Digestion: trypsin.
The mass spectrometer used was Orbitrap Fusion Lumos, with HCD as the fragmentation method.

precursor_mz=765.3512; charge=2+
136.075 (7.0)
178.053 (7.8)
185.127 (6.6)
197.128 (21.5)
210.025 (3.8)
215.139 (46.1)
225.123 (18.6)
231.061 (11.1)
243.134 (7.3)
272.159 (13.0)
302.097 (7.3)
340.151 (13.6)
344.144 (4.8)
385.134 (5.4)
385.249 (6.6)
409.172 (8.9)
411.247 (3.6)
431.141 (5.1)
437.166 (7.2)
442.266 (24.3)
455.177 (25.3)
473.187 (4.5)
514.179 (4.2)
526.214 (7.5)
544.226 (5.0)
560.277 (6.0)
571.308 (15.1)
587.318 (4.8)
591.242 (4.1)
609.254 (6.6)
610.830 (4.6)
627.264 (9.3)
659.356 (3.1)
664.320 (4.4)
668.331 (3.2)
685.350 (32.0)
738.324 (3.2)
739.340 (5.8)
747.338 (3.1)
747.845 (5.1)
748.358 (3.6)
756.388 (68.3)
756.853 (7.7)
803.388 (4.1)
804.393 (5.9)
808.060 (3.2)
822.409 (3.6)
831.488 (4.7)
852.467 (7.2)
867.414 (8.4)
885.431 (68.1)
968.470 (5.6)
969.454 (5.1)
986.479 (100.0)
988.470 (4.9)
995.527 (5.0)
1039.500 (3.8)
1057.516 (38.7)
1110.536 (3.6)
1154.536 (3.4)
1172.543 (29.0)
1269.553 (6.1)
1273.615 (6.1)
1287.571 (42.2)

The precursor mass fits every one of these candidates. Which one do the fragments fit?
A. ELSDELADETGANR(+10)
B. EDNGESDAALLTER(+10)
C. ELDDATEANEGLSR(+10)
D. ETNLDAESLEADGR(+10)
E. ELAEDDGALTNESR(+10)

Answer: C
Matched b and y ions stand at 3 for A, 1 for B, 14 for C, 1 for D and 4 for E.

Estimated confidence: confident, 99%
Ions assigned: y1 (185.127), a2 (215.139), b2-H2O (225.123), internal DD (231.061), b2 (243.134), y2 (272.159), internal DDA (302.097), b3-H2O (340.151), internal LDD (344.144), y4 (442.266), b4-H2O (455.177), b4 (473.187), b5-H2O (526.214), b5 (544.226), y5 (571.308), b6-H2O (627.264), y6-NH3 (668.331), y6 (685.350), y7 (756.388), y8-H2O (867.414), y8 (885.431), y9-H2O (968.470), y9-NH3 (969.454), y9 (986.479), y10-H2O (1039.500), y10 (1057.516), y11-H2O (1154.536), y11 (1172.543), y12-H2O (1269.553), y12 (1287.571)